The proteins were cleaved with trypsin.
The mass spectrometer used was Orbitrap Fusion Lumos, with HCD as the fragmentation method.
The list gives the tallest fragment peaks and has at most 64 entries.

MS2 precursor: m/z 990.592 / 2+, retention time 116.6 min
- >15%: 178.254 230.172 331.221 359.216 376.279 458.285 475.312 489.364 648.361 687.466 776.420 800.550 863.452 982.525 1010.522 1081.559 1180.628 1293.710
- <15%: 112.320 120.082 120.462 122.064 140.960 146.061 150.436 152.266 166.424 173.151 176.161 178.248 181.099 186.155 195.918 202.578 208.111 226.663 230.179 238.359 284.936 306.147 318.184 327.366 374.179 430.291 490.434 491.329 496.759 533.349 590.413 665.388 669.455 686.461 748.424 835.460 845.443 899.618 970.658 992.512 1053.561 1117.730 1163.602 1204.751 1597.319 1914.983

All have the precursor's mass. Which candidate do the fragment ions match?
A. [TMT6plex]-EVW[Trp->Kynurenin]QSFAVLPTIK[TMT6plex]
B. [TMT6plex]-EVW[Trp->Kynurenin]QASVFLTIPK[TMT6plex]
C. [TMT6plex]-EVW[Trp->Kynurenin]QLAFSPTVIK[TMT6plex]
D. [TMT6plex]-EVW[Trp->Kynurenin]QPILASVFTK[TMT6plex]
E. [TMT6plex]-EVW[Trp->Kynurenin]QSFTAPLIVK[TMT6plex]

Pick A, [TMT6plex]-EVW[Trp->Kynurenin]QSFAVLPTIK[TMT6plex].

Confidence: 90%
Peaks accounted for: {"y1+": 376.279, "y2+": 489.364, "y3+": 590.413, "y4+": 687.466, "y5+": 800.550, "y6+": 899.618, "y7+": 970.658, "y8+": 1117.730, "y9+": 1204.751, "b1+": 359.216, "b2+": 458.285, "b3+": 648.361, "b4+": 776.420, "b5+": 863.452, "b6+": 1010.522, "b7+": 1081.559, "b8+": 1180.628, "b9+": 1293.710, "y4-H2O+": 669.455, "b5-H2O+": 845.443, "b6-H2O+": 992.512, "b8-NH3+": 1163.602, "a1+": 331.221, "a2+": 430.291, "a4+": 748.424, "a5+": 835.460, "a6+": 982.525, "a7+": 1053.561, "int SFA": 306.147, "int FAV": 318.184, "imm F": 120.082, "whole tag": 230.172}